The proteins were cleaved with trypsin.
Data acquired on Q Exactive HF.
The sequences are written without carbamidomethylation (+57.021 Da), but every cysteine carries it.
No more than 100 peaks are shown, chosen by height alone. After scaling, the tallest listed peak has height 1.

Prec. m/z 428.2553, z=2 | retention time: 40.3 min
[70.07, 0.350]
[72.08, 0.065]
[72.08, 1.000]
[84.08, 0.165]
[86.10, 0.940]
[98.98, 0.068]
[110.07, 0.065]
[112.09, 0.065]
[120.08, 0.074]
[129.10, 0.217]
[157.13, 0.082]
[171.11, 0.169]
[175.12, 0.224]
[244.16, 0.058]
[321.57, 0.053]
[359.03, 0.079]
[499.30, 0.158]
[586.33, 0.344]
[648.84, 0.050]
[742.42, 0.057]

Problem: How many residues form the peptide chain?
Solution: Length: 9 residues.

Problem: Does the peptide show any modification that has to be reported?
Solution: Negative.

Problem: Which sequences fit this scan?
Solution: LGVSGPIGR (prob. 0.99)

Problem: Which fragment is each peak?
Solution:
70.07,Imm-P
72.08,Imm-V
86.10,Imm-L/I
112.09,Imm-R-NH3
171.11,b2
175.12,y1
499.30,y5
586.33,y6
742.42,y8

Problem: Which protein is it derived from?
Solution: TIGR01777 family protein (DC432_01860, A0A2T7WWL9, Microbacterium testaceum), residues 185 to 193.

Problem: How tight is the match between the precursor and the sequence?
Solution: Computed m/z 428.2560, giving -1.6 ppm error.

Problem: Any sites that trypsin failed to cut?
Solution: No.